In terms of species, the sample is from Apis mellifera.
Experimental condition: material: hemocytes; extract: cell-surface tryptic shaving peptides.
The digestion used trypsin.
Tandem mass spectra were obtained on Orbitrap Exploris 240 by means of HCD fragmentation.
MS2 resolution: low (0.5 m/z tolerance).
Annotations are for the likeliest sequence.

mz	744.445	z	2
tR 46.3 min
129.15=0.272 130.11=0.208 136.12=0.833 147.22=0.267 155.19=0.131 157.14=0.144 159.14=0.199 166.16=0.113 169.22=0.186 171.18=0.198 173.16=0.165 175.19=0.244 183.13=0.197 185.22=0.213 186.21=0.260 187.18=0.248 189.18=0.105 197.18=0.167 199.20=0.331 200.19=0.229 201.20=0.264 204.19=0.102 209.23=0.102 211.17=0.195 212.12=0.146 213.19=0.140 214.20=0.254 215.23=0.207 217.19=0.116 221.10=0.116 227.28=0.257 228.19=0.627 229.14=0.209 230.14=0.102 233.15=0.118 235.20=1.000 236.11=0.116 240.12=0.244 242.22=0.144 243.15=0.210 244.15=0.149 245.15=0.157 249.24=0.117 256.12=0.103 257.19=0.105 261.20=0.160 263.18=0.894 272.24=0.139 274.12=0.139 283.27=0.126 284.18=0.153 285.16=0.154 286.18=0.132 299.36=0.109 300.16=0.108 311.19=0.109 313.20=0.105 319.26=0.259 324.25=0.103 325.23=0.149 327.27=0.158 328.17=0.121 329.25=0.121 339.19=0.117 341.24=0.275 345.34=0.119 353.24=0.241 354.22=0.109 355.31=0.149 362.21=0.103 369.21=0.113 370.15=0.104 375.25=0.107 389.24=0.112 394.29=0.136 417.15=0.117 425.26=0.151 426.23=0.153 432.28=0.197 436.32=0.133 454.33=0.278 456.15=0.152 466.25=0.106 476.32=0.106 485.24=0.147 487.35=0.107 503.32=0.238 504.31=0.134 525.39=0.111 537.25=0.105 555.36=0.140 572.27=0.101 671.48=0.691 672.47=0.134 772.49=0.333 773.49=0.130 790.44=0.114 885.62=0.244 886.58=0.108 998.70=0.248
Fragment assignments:
147.22  y1 +K
319.26  y3 +TA
432.28  y4 +L
503.32  y5 +A
671.48  y7 +PA
772.49  y8 +T
885.62  y9 +L
998.70  y10 +L
263.18  b2 +YV
362.21  b3 +V
129.15  y1-18
201.20  y2-17
245.15  b2-18
235.20  a2
672.47  y7 M+1
773.49  y8 M+1
886.58  y9 M+1
Potential peptides:
1) YVVQLLTPAALTAK (0.99)
Modifications: none
Molecular formula: C70H118N16O19
Matched intensity: 29%
Bond coverage: 10 of 13
From protein: RuvB-like helicase (409544, A0A7M7R5E0)
Organism: Apis mellifera
Order not fixed by the main ion series: Y1-V2, P8-A9, T12-A13